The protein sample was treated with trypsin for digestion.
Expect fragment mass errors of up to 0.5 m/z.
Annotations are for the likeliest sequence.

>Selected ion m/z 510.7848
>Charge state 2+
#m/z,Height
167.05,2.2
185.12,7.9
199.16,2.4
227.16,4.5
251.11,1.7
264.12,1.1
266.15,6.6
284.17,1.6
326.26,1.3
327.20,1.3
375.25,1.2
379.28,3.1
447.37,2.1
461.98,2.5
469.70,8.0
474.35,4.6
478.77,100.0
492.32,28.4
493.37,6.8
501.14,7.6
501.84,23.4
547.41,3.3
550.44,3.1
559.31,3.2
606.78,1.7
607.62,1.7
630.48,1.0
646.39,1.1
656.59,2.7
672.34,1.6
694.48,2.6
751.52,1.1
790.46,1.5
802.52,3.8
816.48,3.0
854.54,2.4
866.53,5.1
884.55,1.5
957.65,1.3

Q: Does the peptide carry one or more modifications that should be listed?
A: Yes. Mods: a heavy SILAC label on R1, oxidation on M6 and a heavy SILAC label on K9.

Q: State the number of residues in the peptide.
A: Residues: 9.

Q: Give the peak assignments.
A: 327.20 y3; 474.35 y4; 379.28 y7++; 854.54 y8; 547.41 b5; 694.48 b6; 751.52 b7; 866.53 b8; 501.84 prec-H2O++

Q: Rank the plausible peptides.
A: R[Label:13C(6)15N(4)]PLAVM[Oxidation]GDK[Label:13C(6)15N(2)] [99%]